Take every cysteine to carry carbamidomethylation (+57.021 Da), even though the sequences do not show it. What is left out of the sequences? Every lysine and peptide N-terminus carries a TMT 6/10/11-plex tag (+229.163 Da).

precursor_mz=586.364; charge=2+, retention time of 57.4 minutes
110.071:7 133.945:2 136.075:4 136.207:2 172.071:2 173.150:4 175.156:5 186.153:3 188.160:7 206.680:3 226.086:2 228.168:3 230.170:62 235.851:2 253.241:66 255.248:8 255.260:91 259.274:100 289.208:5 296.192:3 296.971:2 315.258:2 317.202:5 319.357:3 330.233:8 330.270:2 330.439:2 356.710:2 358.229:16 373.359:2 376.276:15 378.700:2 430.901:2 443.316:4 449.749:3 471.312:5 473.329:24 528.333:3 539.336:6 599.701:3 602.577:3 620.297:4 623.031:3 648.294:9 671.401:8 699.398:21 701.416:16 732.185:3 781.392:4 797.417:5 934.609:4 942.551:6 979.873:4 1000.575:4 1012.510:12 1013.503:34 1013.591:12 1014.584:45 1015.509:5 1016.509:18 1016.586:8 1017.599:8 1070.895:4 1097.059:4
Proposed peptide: QLGGNPK
Match confidence: 0.95
Mods: only the fixed ones
Theoretical neutral mass: 1170.7127 Da
Bond coverage: 5 of 6
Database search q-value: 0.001
Measured neutral mass: 1170.713 Da
Residues the ladder does not order: G4-N5
Marked peaks:
230.170,cleaved tag
473.329,y2
699.398,b5
701.416,y5
358.229,b1
376.276,y1
671.401,a5
330.233,a1
471.312,b2
443.316,a2
528.333,b3

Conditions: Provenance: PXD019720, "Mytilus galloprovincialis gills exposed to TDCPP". The origin of the sample is Mytilus galloprovincialis. The sample: run type: fraction series; material: gills; mixed conditions: control, solvent control (acetone) and TDCPP 10 µg/L at 7 and 28 days; extract: high pH reversed-phase peptide fraction; fraction: fraction 6. For digestion, trypsin was used. MS instrument: LTQ Orbitrap Elite.